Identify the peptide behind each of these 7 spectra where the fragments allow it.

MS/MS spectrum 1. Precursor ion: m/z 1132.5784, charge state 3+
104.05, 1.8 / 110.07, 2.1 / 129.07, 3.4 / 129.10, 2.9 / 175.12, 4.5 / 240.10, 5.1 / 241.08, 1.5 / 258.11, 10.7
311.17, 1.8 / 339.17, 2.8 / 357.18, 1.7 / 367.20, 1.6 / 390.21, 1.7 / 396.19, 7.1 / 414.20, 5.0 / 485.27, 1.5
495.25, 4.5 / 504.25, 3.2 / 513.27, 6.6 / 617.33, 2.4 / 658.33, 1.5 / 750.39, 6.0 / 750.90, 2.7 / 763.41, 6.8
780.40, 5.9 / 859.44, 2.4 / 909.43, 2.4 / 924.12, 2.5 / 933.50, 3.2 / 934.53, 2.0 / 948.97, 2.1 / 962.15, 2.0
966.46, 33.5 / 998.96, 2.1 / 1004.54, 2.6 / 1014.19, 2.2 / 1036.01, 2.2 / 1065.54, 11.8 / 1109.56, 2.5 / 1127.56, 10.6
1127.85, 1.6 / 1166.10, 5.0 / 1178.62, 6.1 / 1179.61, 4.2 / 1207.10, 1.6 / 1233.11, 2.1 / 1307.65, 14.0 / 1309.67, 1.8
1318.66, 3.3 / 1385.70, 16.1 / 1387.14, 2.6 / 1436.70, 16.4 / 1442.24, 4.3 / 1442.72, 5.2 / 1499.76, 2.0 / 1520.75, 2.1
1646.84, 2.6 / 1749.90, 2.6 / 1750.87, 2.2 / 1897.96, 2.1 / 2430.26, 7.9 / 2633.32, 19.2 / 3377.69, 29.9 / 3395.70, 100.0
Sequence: EQVGVIHGIAHC[+71.0371]IAFANKEELVGEYLNTNR
Est. probability: 0.90
Fragment assignments: prec 3395.70, y8 966.46, y23 2633.32, y12 1436.70, y24 2+ 1385.70, y11 1307.65, y9 1065.54, b2 258.11, b22 2430.26, b4-H2O 396.19, b7 763.41, b5 513.27, y10 1178.62, b14 2+ 750.39, y6 780.40, b2-H2O 240.10, b4 414.20, b21 2+ 1166.10, b5-H2O 495.25, y1 175.12, y25 2+ 1442.24, y4 504.25, b9 933.50, b3-H2O 339.17, b10 1004.54, b15 1646.84, y15 1749.90, b20 2+ 1109.56, y7 909.43, b16 2+ 859.44, y5 617.33, b19-H2O 2+ 1036.01, y16 2+ 948.97, Imm-H 110.07, b14 1499.76, b3 357.18, y3 390.21, b22-NH3 2+ 1207.10, a5 485.27, b12 2+ 658.33, b2-NH3 241.08

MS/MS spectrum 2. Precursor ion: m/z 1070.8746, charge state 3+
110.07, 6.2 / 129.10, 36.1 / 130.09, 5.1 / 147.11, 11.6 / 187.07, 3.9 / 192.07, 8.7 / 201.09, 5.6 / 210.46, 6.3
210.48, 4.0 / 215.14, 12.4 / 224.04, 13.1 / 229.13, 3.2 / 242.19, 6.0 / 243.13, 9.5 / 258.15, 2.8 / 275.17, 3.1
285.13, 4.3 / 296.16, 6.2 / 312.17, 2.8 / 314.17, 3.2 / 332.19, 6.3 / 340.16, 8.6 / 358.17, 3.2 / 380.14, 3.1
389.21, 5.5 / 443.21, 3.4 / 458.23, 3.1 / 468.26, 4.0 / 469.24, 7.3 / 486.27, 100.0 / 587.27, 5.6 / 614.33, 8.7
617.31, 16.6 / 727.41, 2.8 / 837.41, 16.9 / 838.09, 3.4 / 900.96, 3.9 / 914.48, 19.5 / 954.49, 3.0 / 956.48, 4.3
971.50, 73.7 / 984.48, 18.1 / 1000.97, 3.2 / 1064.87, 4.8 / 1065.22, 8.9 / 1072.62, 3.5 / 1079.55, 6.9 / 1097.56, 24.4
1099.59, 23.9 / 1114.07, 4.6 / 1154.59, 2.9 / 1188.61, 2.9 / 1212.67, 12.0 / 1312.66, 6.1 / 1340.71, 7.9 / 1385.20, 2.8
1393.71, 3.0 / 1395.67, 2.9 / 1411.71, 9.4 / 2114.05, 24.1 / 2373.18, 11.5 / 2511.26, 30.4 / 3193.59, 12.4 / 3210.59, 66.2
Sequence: ELAESGIHFIGTGVSGGEEGALKGPSIMPGGQK
Est. probability: 0.99
Matched intensity: 83%
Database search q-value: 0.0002
Fragment assignments: y5 486.27, y10 971.50, prec 3210.59, y1-H2O 129.10, y26 2511.26, b10 1097.56, y23 2114.05, y11 1099.59, y9 914.48, b9 984.48, b8 837.41, y6 617.31, a2 215.14, y12 1212.67, y1 147.11, b2 243.13, b14 1411.71, int. PGGQ 340.16, y5-NH3 469.24, b10-H2O 1079.55, y3 332.19, Imm-H 110.07, b3-H2O 296.16, b13 1312.66, int. LK 242.19, b6 587.27, int. AE 201.09, y4 389.21, y1-NH3 130.09, prec-H2O 3+ 1064.87, y24 2+ 1114.07, int. HF 285.13, a9 956.48, int. GE 187.07, b4 443.21, b3 314.17, y2 275.17, b14-H2O 1393.71, b11 1154.59, y2-NH3 258.15

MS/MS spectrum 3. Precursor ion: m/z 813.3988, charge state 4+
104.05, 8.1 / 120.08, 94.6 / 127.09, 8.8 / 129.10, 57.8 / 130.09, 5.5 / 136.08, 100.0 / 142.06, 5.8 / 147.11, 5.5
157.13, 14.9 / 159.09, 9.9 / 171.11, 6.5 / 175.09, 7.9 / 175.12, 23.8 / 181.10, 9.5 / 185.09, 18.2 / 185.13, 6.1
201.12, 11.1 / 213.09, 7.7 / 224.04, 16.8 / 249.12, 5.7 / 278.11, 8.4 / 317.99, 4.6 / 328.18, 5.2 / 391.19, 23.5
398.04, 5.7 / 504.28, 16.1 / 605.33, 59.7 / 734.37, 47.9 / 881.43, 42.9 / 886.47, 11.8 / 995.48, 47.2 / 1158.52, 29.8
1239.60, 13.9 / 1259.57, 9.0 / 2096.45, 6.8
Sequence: KTGTLTHFKPDPTMFSTTTYNFETLSER
Est. probability: 0.90
Matched intensity: 73%
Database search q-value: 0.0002
Fragment assignments: Imm-Y 136.08, Imm-F 120.08, y5 605.33, y6 734.37, y8 995.48, y7 881.43, y9 1158.52, y1 175.12, y3 391.19, int. PD-CO 185.09, y4 504.28, b8 886.47, int. LS 201.12, y10 1259.57, Imm-M 104.05, int. PD 213.09

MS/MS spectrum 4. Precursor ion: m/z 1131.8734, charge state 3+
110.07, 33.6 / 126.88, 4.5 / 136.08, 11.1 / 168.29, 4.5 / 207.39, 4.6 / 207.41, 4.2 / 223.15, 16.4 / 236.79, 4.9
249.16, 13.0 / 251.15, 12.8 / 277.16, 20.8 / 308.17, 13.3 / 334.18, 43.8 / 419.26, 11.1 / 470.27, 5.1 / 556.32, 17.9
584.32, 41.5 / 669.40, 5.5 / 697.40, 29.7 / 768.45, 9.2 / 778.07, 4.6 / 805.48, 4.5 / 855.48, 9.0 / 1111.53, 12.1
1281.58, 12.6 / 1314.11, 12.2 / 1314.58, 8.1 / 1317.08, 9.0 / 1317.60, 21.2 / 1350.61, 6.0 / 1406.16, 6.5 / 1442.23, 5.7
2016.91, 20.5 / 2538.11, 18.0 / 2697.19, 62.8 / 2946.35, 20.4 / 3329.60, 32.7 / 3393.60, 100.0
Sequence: YLGIHIASPVFDGAREEDVWETLEEAGM(+15.99)SR
Est. probability: 0.60
Competing matches: anything else 0.40
Fragment assignments: prec 3393.60, y24 2697.19, b3 334.18, b5 584.32, Imm-H 110.07, b6 697.40, b2 277.16, a5 556.32, int. IH-CO 223.15, int. GIH 308.17, a2 249.16, int. IH 251.15, Imm-Y 136.08, b7 768.45, b8 855.48

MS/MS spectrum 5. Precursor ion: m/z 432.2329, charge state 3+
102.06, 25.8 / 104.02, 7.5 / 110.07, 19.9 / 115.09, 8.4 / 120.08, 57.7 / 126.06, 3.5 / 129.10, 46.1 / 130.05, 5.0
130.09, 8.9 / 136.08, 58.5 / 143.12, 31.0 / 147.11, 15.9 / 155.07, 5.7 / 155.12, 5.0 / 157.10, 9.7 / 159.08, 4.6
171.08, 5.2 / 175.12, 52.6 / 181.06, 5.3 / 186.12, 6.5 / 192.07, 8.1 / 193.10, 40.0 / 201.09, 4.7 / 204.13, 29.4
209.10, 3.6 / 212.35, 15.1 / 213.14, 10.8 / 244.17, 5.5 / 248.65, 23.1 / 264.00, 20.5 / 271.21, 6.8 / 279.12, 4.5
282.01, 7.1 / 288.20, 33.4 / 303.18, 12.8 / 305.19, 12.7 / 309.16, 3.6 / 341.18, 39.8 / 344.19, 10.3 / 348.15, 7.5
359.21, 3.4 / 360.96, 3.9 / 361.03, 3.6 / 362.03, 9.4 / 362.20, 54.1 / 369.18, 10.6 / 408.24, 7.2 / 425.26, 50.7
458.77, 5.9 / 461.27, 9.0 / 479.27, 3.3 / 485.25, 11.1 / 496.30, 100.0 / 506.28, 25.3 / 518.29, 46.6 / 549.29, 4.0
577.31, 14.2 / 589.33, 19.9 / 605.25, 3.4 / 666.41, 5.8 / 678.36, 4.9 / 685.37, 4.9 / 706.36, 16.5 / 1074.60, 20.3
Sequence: KVMFAEAGVGTGK
Est. probability: 0.99
Matched intensity: 36%
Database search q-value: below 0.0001
Fragment assignments: Imm-F 120.08, y4 362.20, y6 518.29, y1-H2O 129.10, y2 204.13, Imm-E 102.06, b4 506.28, y7 589.33, b6 706.36, y1 147.11, y3 305.19, y4-H2O 344.19, y5 461.27, y1-NH3 130.09, int. FAE 348.15, y2-H2O 186.12, a6 678.36, b3 359.21

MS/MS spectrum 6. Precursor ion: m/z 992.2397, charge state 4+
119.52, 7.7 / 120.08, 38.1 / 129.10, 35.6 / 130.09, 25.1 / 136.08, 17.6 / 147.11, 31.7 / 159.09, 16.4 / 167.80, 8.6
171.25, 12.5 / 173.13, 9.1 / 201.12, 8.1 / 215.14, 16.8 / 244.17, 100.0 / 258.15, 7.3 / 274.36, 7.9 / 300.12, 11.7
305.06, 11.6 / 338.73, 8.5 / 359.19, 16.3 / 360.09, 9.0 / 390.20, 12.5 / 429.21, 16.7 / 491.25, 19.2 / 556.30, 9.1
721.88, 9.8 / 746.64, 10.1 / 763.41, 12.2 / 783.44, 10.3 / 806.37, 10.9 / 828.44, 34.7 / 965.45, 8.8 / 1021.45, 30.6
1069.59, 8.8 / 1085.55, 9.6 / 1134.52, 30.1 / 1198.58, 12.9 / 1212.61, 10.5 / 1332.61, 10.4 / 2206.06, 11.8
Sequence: KVTAEDALPFGTVLTLAATGSEM(+15.99)NPDSVITNWETNEK
Est. probability: 0.60
Competing matches: anything else 0.40
Fragment assignments: Imm-F 120.08, y1-H2O 129.10, b8 828.44, y1 147.11, y8 1021.45, y1-NH3 130.09, y4 491.25, Imm-W 159.09, y3 390.20, b15-H2O 2+ 763.41, int. PDS 300.12, y6 806.37, b12-H2O 1212.61, b11-H2O 2+ 556.30, y2-H2O 258.15

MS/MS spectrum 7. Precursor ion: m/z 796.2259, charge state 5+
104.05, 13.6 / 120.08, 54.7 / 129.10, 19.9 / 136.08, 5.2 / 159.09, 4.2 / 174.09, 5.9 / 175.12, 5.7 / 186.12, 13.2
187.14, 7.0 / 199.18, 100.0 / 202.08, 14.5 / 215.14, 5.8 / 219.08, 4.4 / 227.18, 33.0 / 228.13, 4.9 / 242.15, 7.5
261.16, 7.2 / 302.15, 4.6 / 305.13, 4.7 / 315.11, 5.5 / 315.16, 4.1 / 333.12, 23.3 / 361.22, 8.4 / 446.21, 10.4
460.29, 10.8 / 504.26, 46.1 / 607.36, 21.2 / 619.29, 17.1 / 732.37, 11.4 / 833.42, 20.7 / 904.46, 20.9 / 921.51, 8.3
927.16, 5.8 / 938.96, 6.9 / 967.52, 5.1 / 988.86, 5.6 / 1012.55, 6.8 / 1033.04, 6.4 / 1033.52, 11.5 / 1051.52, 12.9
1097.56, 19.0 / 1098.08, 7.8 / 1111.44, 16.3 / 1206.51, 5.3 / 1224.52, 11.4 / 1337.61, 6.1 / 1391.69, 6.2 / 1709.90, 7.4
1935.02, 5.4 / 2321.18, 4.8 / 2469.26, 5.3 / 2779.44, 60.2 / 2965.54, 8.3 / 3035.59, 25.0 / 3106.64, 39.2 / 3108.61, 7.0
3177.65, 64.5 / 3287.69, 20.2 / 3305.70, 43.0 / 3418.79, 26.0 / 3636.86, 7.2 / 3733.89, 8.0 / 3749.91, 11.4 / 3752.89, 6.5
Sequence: IINSMLQAAAGKPVNFKEMAETLRDVIDSNIFVVSR
Est. probability: 0.99
Matched intensity: 71%
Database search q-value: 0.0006
Fragment assignments: a2 199.18, y29 3177.65, y24 2779.44, Imm-F 120.08, y30 3305.70, y28 3106.64, b2 227.18, y31 3418.79, y27 3035.59, int. NSM 333.12, y5 607.36, y30-H2O 3287.69, y19 2+ 1097.56, int. NS 202.08, Imm-M 104.05, int. GK 186.12, y4 460.29, int. INSM 446.21, y3 361.22, y8 921.51, y34-NH3 3733.89, int. LQ 242.15, y31 2+ 1709.90, y33 3636.86, int. TL-CO 187.14, y27 3+ 1012.55, y18 2+ 1033.04, int. NS-CO 174.09, int. TL 215.14, y24 3+ 927.16, y1 175.12, y26 3+ 988.86, int. NSM-H2O 315.11, y21 2469.26, y17 2+ 967.52, int. IN 228.13, int. SM 219.08, int. INS 315.16

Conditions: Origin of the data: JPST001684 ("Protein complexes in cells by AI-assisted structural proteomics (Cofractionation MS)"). Organism(s): Bacillus subtilis subsp. subtilis str. 168. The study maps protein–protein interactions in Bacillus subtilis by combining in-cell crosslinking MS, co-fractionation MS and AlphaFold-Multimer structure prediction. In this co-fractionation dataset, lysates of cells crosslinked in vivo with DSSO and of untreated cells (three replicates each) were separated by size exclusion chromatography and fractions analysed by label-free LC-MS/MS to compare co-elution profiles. Digestion protease: trypsin. The peptides were measured on Q Exactive.